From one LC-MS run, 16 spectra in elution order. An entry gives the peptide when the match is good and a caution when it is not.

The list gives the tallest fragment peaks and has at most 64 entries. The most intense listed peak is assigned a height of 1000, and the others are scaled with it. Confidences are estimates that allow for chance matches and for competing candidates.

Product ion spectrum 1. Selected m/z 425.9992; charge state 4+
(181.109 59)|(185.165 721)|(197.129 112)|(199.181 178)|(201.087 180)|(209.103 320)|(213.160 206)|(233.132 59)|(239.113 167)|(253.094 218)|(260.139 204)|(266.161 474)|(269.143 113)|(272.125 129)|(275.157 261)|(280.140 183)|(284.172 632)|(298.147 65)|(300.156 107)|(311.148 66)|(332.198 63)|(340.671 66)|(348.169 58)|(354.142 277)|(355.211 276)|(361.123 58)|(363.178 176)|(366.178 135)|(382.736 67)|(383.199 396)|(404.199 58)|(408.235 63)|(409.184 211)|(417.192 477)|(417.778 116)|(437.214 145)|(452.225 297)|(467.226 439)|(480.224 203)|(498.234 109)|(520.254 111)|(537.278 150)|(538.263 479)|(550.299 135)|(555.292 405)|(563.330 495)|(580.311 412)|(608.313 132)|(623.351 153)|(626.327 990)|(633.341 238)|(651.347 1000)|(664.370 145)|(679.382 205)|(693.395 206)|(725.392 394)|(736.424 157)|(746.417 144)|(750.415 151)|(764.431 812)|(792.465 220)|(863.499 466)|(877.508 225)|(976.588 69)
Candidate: VLITHDLALVAEAAHK
How sure: 0.99
Specificity: one end was not made by the enzyme
Assigned peaks: y2 = 284.172 | y3 = 355.211 | y5 = 555.292 | y6 = 626.327 | y7 = 725.392 | b2 = 213.160 | b6 = 679.382 | b7 = 792.465 | b8 = 863.499 | b9 = 976.588 | y2-H2O = 266.161 | y4-H2O = 408.235 | y5-H2O = 537.278 | y5-NH3 = 538.263 | y5-H2O++ = 269.143 | y6-H2O = 608.313 | a2 = 185.165 | int. AEA = 272.125 | int. AAH = 280.140 | int. DLA = 300.156 | int. THD = 354.142 | int. HDL = 366.178 | int. EAAH = 409.184 | int. HDLA = 437.214 | int. ITHD = 467.226

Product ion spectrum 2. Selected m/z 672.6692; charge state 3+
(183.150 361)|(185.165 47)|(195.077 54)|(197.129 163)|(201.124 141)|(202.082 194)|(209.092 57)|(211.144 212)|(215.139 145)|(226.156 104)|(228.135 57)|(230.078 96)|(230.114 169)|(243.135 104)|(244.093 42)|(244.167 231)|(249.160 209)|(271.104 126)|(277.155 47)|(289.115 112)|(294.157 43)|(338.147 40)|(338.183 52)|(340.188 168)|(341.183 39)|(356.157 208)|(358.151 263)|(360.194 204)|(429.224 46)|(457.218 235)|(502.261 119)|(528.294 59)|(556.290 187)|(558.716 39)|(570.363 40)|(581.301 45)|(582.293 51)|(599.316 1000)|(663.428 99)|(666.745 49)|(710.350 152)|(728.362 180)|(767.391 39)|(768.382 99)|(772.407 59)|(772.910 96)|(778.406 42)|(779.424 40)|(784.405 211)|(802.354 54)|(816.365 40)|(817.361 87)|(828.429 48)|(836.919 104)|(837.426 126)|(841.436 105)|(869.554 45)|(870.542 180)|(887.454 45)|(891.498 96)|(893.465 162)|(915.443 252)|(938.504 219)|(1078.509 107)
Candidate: YGHVVIDMYPLEPGSNPK
How sure: 0.99
Specificity: one end was not made by the enzyme
Assigned peaks: y2 = 244.167 | y5 = 502.261 | y6 = 599.316 | y7 = 728.362 | y8 = 841.436 | y9 = 938.504 | b3 = 358.151 | b4 = 457.218 | b5 = 556.290 | b7 = 784.405 | b8 = 915.443 | b9 = 1078.509 | y2-H2O = 226.156 | y3-NH3 = 341.183 | y6-H2O = 581.301 | y6-NH3 = 582.293 | y7-H2O = 710.350 | a4 = 429.224 | a5 = 528.294 | a8 = 887.454 | int. PL-CO = 183.150 | int. SN = 202.082 | int. PL = 211.144 | int. LE-CO = 215.139 | int. LE = 243.135 | int. GHV = 294.157 | int. PLE = 340.188 | int. PGSN = 356.157

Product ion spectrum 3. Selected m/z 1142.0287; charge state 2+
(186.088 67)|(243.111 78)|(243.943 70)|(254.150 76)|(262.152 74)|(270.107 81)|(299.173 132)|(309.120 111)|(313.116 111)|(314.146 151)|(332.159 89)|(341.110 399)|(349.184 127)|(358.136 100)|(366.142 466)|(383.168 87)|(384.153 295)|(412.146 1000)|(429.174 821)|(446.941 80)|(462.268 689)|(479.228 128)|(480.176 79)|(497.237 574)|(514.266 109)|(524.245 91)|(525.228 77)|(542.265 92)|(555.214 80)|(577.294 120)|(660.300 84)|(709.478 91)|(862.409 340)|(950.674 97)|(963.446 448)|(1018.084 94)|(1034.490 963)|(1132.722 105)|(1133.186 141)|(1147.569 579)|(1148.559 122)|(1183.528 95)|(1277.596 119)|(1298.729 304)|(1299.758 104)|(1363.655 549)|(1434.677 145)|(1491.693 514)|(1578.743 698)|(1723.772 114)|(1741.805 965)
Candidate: NGAN[+0.9840]AIYSGASEIATGNNDLSSR
How sure: 0.55
Next best: N[+0.9840]GANAIYSGASEIATGNNDLSSR, 0.40
Assigned peaks under the best match: y2 = 262.152 | y3 = 349.184 | y4 = 462.268 | y5 = 577.294 | y8 = 862.409 | y9 = 963.446 | y10 = 1034.490 | y11 = 1147.569 | y13 = 1363.655 | y14 = 1434.677 | y15 = 1491.693 | y16 = 1578.743 | y17 = 1741.805 | b3 = 243.111 | b4 = 358.136 | b5 = 429.174 | b6 = 542.265 | y3-NH3 = 332.159 | y17-H2O = 1723.772 | b4-NH3 = 341.110 | b5-NH3 = 412.146 | b6-H2O = 524.245 | b6-NH3 = 525.228 | a6 = 514.266

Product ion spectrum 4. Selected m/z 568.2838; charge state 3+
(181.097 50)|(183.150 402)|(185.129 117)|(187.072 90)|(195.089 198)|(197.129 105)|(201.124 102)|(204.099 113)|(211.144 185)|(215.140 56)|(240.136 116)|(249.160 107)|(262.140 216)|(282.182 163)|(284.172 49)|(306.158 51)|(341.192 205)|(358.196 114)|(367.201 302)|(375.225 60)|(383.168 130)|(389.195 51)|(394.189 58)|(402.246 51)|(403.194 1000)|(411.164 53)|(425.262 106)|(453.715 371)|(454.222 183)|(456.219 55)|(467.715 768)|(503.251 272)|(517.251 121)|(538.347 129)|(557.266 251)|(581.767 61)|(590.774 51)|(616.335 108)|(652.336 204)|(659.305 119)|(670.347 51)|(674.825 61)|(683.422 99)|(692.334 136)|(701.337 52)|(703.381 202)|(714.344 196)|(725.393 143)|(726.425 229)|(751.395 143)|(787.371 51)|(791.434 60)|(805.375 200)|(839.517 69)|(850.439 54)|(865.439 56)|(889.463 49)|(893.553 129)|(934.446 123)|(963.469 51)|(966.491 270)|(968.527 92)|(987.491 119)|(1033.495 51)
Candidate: GSLPIALDEVITDGHK + a calcium ion in place of two protons (+37.947 Da) (site open)
How sure: 0.40
Assigned peaks: y2 = 284.172 | y3 = 341.192 | y4 = 456.219 | y5 = 557.266 | y6 = 670.347 | y12++ = 674.825 | b8 = 805.375 | b10 = 1033.495 | y6-H2O = 652.336 | y13-H2O++ = 714.344 | b3-H2O = 240.136 | b8-H2O = 787.371

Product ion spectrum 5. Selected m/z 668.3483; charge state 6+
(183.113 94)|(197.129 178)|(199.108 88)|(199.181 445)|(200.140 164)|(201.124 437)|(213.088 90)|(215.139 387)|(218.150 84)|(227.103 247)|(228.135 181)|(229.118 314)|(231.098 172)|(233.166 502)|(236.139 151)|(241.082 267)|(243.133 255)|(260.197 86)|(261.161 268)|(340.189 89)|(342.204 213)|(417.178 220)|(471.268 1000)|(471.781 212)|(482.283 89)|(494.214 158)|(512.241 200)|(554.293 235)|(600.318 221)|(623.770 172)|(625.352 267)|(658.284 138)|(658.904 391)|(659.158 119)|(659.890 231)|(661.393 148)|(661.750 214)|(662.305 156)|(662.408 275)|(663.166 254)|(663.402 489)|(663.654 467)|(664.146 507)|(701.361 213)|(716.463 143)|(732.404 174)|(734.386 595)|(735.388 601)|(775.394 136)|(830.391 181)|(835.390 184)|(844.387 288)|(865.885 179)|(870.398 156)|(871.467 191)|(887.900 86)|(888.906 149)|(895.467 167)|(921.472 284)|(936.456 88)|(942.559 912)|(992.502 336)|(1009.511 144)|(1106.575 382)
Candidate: LFNNKPDEHLDYSNIPTVVFSHPPIGTVGLTEPQAR as its M+2 isotope
How sure: 0.60
Assigned peaks: y4 = 471.268 | y4++ = 236.139 | y5 = 600.318 | y6 = 701.361 | y8 = 871.467 | b2 = 261.161 | b14++ = 844.387 | b24+++ = 921.472 | y17-NH3++ = 895.467 | b14-H2O++ = 835.390 | a2 = 233.166

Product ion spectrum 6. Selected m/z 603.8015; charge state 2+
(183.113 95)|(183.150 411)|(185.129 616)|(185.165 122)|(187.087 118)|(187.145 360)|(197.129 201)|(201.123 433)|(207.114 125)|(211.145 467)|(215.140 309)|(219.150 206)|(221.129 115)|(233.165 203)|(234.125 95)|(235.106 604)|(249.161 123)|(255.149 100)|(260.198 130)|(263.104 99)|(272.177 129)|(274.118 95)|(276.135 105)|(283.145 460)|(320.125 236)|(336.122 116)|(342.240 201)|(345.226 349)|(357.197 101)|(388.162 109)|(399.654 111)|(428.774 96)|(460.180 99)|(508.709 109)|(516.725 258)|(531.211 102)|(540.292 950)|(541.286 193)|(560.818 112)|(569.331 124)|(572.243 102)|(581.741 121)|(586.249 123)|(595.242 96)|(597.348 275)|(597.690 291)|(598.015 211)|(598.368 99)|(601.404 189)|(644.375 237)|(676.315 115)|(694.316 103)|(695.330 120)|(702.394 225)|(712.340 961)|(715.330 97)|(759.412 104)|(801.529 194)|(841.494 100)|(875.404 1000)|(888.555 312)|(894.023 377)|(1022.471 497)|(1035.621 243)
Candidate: ALFYGDFFAR
How sure: 0.80
Assigned peaks: y4 = 540.292 | y6 = 712.340 | y7 = 875.404 | y8 = 1022.471 | b2 = 185.129 | int. GDF = 320.125 | int. YGD = 336.122

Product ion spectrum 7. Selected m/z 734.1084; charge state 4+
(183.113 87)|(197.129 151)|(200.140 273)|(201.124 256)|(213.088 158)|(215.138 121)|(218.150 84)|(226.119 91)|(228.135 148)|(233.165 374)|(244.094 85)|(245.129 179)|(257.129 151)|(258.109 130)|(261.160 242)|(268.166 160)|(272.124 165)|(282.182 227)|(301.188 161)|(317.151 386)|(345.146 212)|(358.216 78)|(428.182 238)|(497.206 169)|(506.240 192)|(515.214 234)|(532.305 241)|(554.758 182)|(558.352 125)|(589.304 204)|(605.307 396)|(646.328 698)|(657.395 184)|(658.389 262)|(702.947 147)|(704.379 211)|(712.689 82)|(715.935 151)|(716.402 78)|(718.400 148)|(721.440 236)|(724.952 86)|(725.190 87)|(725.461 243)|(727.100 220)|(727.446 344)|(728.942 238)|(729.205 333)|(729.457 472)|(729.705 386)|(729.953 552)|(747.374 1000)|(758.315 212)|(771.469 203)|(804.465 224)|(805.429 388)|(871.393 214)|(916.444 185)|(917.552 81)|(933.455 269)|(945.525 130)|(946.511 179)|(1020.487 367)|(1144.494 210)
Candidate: GAEHTFDISADLQELAN[+0.9840]TNVTVVC[+57.0215]AGAK as its M+1 isotope
How sure: 0.35
Next best: GAEHTFDISADLQELANTN[+0.9840]VTVVC[+57.0215]AGAK as its M+1 isotope, 0.25; GAEHTFDISADLQELANTNVTVVC[+57.0215]AGAK as its M+2 isotope, 0.15; GAEHTFDISADLQ[+0.9840]ELANTNVTVVC[+57.0215]AGAK as its M+1 isotope, 0.10
Assigned peaks under the best match: y2 = 218.150 | y5 = 506.240 | y6 = 605.307 | y7 = 704.379 | y8 = 805.429 | b3 = 258.109 | b7 = 758.315 | b8 = 871.393 | b11 = 1144.494 | y2-H2O = 200.140 | y2-NH3 = 201.124

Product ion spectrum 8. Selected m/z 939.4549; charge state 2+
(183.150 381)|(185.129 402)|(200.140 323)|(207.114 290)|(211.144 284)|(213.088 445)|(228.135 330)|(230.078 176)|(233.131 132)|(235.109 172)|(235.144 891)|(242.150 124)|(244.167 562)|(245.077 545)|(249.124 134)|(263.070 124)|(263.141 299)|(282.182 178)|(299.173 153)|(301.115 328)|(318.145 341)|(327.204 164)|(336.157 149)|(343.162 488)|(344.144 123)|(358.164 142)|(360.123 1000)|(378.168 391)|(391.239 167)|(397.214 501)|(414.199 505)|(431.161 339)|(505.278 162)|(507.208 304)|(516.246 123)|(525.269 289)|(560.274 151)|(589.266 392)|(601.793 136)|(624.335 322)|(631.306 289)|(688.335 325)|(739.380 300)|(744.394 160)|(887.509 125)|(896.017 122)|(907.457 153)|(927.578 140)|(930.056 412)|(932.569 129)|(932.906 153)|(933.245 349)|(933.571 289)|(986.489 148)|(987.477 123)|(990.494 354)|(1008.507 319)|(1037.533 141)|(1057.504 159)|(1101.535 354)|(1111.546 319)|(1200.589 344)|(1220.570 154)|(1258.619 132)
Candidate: YVDEIFSGLDYANFPK
How sure: 0.99
Specificity: one end was not made by the enzyme
Assigned peaks: y2 = 244.167 | y3 = 391.239 | y4 = 505.278 | y6 = 739.380 | y10 = 1111.546 | y11 = 1258.619 | b2 = 263.141 | b3 = 378.168 | b4 = 507.208 | a2 = 235.144

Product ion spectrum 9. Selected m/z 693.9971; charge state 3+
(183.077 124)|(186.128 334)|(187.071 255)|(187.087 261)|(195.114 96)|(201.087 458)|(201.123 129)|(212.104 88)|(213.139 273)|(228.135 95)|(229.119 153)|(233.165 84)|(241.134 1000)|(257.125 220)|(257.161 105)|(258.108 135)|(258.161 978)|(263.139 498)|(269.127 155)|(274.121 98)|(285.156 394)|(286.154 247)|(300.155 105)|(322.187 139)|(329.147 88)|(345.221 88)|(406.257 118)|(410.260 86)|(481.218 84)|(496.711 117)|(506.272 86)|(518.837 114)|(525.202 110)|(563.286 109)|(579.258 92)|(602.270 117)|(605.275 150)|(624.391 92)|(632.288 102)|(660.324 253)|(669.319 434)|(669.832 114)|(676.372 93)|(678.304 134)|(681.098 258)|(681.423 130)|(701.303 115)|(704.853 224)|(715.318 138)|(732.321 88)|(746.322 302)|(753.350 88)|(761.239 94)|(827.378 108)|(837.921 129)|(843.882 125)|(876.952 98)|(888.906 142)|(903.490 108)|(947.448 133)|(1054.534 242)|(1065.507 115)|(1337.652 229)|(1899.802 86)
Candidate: WVEAGEAPADINLLGEMVK with a calcium ion in place of two protons (+37.947 Da); the site is not settled
How sure: 0.40
Assigned peaks: y4 = 506.272 | y5 = 563.286 | y6 = 676.372 | y8 = 903.490 | y12 = 1337.652 | y12++ = 669.319 | y13++ = 704.853 | y18++ = 947.448 | b2 = 286.154 | y12-H2O++ = 660.324 | y17-H2O++ = 888.906 | a2 = 258.161 | int. EAG = 258.108 | int. VEA = 300.155 | int. AGEA = 329.147

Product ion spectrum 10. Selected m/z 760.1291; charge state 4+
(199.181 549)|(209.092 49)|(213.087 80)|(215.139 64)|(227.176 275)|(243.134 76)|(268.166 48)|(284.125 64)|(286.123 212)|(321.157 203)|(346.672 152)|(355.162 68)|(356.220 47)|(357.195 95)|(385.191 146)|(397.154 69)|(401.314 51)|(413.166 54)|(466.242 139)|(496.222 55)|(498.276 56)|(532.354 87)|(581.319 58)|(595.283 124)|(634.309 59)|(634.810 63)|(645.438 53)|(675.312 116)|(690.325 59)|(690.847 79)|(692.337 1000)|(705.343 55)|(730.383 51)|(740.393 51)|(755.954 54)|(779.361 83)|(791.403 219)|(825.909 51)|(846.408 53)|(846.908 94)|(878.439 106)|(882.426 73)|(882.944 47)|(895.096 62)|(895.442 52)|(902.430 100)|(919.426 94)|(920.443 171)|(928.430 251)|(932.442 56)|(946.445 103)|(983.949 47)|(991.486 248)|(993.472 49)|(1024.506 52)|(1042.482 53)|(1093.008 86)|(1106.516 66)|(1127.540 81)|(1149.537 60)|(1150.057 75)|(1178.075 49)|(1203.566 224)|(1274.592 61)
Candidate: ILEPGMVLTVEPGLYIAPDAEVPEQYR, carrying a calcium ion in place of two protons (+37.947 Da) at an undetermined site
How sure: 0.90
Assigned peaks: y3 = 466.242 | y4 = 595.283 | y5 = 692.337 | y5++ = 346.672 | y6 = 791.403 | y7 = 920.443 | y8 = 991.486 | y9 = 1106.516 | y10 = 1203.566 | y11 = 1274.592 | y18++ = 1042.482 | y19++ = 1093.008 | y20++ = 1149.537 | b2 = 227.176 | b3 = 356.220 | b7 = 740.393 | y2-NH3 = 321.157 | y5-NH3 = 675.312 | y7-H2O = 902.430 | y17-H2O++ = 983.949 | a2 = 199.181 | int. PD = 213.087 | int. LT = 215.139 | int. LE = 243.134 | int. PGL = 268.166 | int. EPG = 284.125 | int. PGM = 286.123 | int. PEQ = 355.162 | int. PGMV = 385.191 | int. PDAE = 413.166 | int. PGMVL = 498.276

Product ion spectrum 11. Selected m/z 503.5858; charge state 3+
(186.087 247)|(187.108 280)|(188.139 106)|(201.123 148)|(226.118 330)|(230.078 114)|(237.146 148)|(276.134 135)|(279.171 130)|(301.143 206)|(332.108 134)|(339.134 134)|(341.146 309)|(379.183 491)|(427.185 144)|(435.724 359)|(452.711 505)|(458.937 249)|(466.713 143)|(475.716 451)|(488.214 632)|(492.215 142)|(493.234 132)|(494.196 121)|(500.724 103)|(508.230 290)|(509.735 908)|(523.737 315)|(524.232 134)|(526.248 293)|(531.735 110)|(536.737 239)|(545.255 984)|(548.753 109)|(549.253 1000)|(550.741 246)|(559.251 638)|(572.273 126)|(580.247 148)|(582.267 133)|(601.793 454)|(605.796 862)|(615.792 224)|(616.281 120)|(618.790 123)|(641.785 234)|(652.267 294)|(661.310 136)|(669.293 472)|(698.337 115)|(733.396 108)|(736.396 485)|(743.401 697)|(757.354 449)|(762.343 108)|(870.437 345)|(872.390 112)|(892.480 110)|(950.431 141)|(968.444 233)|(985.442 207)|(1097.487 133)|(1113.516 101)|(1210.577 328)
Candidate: unidentified

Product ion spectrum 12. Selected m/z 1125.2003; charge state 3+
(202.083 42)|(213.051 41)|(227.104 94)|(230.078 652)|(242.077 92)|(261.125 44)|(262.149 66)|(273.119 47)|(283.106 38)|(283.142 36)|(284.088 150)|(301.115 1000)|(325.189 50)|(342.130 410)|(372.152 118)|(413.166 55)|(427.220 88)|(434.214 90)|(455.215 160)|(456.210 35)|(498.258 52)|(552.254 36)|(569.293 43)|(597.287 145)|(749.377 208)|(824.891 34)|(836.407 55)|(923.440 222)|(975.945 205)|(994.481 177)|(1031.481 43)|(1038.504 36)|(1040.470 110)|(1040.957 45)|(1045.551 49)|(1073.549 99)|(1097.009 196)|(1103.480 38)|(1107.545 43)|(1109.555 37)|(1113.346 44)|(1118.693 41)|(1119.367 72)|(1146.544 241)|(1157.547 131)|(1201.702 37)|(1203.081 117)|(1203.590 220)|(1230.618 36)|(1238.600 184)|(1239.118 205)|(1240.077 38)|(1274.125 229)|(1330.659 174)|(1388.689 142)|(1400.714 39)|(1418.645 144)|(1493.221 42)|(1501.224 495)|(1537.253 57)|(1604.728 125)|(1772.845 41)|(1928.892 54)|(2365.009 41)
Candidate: no peptide assigned

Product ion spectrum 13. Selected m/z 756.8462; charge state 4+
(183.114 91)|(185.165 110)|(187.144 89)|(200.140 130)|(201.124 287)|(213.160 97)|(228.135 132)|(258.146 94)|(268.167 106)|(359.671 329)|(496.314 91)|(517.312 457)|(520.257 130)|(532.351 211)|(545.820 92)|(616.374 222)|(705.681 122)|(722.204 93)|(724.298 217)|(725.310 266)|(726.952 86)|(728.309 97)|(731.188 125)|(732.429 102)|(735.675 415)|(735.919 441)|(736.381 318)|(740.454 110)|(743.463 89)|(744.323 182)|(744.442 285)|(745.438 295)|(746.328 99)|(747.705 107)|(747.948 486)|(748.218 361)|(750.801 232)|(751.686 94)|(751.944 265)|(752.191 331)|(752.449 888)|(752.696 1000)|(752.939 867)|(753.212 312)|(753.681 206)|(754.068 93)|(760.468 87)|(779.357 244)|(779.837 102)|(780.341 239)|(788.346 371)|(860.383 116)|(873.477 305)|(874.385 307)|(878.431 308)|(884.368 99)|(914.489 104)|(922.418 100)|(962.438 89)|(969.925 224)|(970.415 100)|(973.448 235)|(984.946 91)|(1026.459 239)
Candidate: LSHTC[+57.0215]FQVLAYEPYLELC[+57.0215]EIMNQK with a calcium ion in place of two protons (+37.947 Da); the site is not settled
How sure: 0.40
Assigned peaks: y4 = 520.257 | y7 = 922.418 | y15++ = 969.925 | y16++ = 1026.459 | b2 = 201.124 | b6 = 746.328 | b7 = 874.385 | b8 = 973.448 | b12++ = 744.323 | y2-NH3 = 258.146 | b2-H2O = 183.114 | b6-H2O = 728.309

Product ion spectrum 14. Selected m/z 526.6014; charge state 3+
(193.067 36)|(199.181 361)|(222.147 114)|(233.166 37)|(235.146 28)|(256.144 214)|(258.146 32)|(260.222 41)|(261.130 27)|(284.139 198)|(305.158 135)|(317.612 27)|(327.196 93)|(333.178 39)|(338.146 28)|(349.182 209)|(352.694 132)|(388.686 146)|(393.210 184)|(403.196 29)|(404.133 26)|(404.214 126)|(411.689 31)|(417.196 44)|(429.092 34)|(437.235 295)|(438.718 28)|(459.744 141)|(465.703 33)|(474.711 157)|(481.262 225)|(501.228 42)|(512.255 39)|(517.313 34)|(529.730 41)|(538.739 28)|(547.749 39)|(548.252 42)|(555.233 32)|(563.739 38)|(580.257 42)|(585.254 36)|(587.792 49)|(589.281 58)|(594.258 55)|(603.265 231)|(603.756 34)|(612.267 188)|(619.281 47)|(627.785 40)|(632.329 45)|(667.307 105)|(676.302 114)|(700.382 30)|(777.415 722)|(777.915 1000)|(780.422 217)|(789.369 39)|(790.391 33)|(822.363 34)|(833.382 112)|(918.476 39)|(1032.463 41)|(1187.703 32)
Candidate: LLPWIDGLLDAGEK, carrying a calcium ion in place of two protons (+37.947 Da) at an undetermined site
How sure: 0.40
Assigned peaks: y3 = 333.178 | y4 = 404.214 | y6 = 632.329 | y11++ = 627.785 | y12++ = 676.302 | b7 = 833.382 | y2-H2O = 258.146 | y5-H2O = 501.228 | y8-NH3++ = 393.210 | y11-NH3++ = 619.281 | y12-H2O++ = 667.307 | a2 = 199.181

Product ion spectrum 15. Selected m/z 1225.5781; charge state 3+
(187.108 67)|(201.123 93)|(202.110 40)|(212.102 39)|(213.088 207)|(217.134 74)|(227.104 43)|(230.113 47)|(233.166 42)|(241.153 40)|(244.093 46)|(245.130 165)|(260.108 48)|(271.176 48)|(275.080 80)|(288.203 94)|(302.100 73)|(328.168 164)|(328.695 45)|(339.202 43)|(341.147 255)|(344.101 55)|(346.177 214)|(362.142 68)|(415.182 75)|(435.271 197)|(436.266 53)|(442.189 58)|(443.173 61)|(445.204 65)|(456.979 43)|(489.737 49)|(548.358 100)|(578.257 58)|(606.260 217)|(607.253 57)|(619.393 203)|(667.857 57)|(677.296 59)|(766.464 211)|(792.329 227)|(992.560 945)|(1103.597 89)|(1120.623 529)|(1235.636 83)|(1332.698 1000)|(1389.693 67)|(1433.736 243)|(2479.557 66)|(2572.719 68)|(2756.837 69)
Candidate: SIPFTMEADSLNC[+57.0215]C[+57.0215]VLGEDVTPDQPEFALFIR as its M+3 isotope
How sure: 0.85
Assigned peaks: y2 = 288.203 | y3 = 435.271 | y4 = 548.358 | y5 = 619.393 | y6 = 766.464 | y8 = 992.560 | y9 = 1120.623 | y10 = 1235.636 | y11 = 1332.698 | y12 = 1433.736 | b2 = 201.123 | y2-NH3 = 271.176 | y9-NH3 = 1103.597 | int. PD = 213.088 | int. PF-CO = 217.134 | int. PE = 227.104 | int. DQ = 244.093 | int. PF = 245.130 | int. C[+57.0215]V = 260.108 | int. NC[+57.0215] = 275.080 | int. GED = 302.100 | int. PFT-H2O = 328.168 | int. PDQ = 341.147 | int. PFT = 346.177 | int. LGED = 415.182 | int. PFTME = 606.260 | int. PFTMEA = 677.296

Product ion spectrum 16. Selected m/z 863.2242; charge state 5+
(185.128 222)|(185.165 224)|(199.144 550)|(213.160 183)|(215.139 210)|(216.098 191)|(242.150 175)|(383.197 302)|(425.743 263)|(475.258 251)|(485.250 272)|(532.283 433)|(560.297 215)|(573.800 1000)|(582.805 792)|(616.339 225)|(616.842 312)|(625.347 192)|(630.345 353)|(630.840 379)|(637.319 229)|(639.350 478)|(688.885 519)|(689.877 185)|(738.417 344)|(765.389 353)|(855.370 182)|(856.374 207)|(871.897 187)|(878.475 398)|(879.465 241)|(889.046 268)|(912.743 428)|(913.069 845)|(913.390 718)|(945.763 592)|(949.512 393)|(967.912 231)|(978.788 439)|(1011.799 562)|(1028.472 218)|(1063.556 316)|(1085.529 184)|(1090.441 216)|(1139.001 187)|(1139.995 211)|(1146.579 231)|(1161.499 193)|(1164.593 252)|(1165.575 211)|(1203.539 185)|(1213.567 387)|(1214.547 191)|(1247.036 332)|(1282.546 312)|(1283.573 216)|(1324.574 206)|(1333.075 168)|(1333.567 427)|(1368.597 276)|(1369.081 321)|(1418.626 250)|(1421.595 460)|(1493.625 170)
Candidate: KLEEHGALANTIVVVATASESAALQYLAPYAGC[+57.0215]AM[+15.9949]GEYFR and an aluminium ion in place of three protons (+23.958 Da), position not fixed by the fragments
How sure: 0.40
Assigned peaks: y3 = 485.250 | y20++ = 1139.995 | y23++ = 1283.573 | b7 = 765.389 | b7++ = 383.197 | b8 = 878.475 | b9 = 949.512 | b9++ = 475.258 | b10 = 1063.556 | b10++ = 532.283 | b11 = 1164.593 | b11++ = 582.805 | b12++ = 639.350 | b13++ = 688.885 | b14++ = 738.417 | b11-H2O = 1146.579 | b11-H2O++ = 573.800 | b12-H2O++ = 630.345 | b12-NH3++ = 630.840 | int. GAL = 242.150

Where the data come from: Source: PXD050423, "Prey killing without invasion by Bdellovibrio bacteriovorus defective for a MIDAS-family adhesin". Experimental condition: organism: Escherichia coli prey with Bdellovibrio bacteriovorus predator; strain: B. bacteriovorus HD100 Δbd0875 on E. coli S17-1; material: empty bdelloplasts enriched by Percoll gradient; genotype: predator deletion of bd0875 (MIDAS adhesin). The protein sample was treated with trypsin for digestion. Fragmentation: HCD; instrument: Q Exactive.